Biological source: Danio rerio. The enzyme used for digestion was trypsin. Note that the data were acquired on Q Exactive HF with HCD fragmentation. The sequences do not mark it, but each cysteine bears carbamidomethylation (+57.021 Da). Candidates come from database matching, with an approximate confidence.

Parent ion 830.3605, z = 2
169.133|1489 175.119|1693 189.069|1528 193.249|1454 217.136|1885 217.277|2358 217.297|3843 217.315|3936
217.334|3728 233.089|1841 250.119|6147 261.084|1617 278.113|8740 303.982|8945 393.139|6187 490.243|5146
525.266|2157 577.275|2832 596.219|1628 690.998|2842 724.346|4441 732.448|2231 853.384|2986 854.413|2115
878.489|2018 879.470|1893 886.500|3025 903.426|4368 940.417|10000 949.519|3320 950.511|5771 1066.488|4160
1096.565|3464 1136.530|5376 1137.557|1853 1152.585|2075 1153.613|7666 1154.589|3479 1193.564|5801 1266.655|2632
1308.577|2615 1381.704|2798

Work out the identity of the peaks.
175.12 = y1+ +R | 490.24 = y4+ +PMS | 577.28 = y5+ +S | 724.35 = y6+ +F | 853.38 = y7+ +E | 940.42 = y8+ +S | 1136.53 = y10+ +PV | 1193.56 = y11+ +G | 1308.58 = y12+ +D | 189.07 = b2+ +GM

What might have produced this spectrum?
#1 GMYDGPVSEFSPMSR [very strong]

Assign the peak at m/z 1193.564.
The peak at m/z 1193.564 comes from y11+, that is, the last 11 residues (GPVSEFSPMSR), charge 1+.

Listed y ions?
y1, y4, y5, y6, y7, y8, y10, y11 and y12.